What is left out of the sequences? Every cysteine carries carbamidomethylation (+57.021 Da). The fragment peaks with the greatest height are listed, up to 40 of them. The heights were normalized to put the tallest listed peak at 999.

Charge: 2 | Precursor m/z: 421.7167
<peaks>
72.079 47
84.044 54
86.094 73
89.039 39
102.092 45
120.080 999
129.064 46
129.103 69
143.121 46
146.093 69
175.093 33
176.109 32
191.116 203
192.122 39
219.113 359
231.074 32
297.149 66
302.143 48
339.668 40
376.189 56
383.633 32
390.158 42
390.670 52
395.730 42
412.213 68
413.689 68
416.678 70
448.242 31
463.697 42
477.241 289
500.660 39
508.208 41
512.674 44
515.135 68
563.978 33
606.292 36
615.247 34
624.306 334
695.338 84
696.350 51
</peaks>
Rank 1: FAFTSNR, fairly high
Mods: none
Elemental formula: C38H55N11O11
Explained intensity: 63%
Backbone bonds with an ion: 4 of 6
Protein's organism: Haloferax mediterranei
Order not fixed by the main ion series: S5-R7
Peak assignments: y3 at 376.189, y4 at 477.241, y5 at 624.306, y6 at 695.338, b2 at 219.113, y5-H2O at 606.292, y6-NH3(2+) at 339.668, a2 at 191.116, F immonium at 120.080, a2 isotope at 192.122

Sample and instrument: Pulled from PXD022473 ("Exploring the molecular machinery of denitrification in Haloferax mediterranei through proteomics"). organism=Haloferax mediterranei ATCC 33500. Sample conditions: strain: R-4 (ATCC 33500); material: membrane fraction (detergent micelles); genotype: wild type; treatment: anaerobic with 50 mM nitrate (denitrifying); time: 6 days anaerobic incubation; medium: 20% salt water with 0.5% yeast extract; extract: Triton X-100 solubilised membrane proteins; method: reversed-phase peptide LC, positive ESI QTOF, Auto MS/MS. For digestion, trypsin was used. Ion dissociation was performed by CID.